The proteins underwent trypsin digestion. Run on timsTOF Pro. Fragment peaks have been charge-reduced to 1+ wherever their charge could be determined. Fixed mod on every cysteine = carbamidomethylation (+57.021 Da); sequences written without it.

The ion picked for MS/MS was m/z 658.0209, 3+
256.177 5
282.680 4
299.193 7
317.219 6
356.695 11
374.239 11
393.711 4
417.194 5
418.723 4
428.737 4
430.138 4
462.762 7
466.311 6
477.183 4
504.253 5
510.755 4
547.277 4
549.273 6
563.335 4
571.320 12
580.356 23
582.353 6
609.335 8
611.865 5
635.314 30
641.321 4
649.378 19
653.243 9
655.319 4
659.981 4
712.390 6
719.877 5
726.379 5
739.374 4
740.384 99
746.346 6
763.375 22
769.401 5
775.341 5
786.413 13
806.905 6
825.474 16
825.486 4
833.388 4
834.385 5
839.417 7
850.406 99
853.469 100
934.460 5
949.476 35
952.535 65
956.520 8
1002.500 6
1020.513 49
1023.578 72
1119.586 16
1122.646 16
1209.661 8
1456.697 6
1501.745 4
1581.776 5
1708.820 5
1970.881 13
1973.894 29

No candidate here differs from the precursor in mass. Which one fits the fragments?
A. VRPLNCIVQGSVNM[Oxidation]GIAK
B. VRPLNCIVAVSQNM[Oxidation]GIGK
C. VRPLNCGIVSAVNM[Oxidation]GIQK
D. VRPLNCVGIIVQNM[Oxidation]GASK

The answer is VRPLNCIVAVSQNM[Oxidation]GIGK, option B.

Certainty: 99%
Marked peaks: 853.47 is b7, 850.41 is y8, 740.38 is b6, 1023.58 is b9, 952.54 is b8, 1020.51 is y10, 949.48 is y9, 635.31 is y6, 580.36 is b5, 763.38 is y7, 1119.59 is y11, 1122.65 is b10, 825.47 is a7, 786.41 is y8-CH4SO, 571.32 is y6-CH4SO, 374.24 is y4, 1209.66 is b11, 956.52 is y10-CH4SO, 712.39 is a6, 317.22 is y3, 1002.50 is y10-H2O, 466.31 is b4, 746.35 is y7-NH3, 1581.78 is b14-NH3, 504.25 is y5-NH3, 256.18 is b2, 726.38 is b13²⁺, 417.19 is y8-NH3²⁺, 833.39 is y8-NH3, 510.76 is y10²⁺, 418.72 is b7-NH3²⁺, 563.34 is b5-NH3